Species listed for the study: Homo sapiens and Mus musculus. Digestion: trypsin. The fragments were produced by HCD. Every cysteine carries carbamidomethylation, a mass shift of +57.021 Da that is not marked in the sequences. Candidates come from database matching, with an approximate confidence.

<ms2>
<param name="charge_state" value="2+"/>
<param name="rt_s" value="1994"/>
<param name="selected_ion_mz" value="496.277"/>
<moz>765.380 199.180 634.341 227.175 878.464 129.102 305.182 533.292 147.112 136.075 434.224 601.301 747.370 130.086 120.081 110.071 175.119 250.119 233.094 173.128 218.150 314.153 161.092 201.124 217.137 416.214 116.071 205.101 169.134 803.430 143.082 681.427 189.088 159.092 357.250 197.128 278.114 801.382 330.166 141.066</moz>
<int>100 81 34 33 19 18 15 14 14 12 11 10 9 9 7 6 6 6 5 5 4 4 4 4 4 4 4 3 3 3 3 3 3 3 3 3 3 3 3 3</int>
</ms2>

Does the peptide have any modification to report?
No reportable modification.

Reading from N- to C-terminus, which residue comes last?
Lysine, written K.

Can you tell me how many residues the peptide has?
It has 9 residues.

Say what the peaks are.
y1 +K 147.112
y2 +A 218.150
y3 +S 305.182
y4 +E 434.224
y5 +V 533.292
y6 +T 634.341
y7 +M 765.380
y8 +L 878.464
b2 +LL 227.175
y1-H2O 129.102
y1-NH3 130.086
y2-NH3 201.124
y4-H2O 416.214
y7-H2O 747.370
a2 199.180
internal MT-CO 205.101
internal MT 233.094
internal TVE 330.166

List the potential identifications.
LLMTVESAK
Confidence: 99%

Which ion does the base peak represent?
Ion: y7. m/z: 765.380. Corresponds to the last 7 residues (MTVESAK), charge 1+.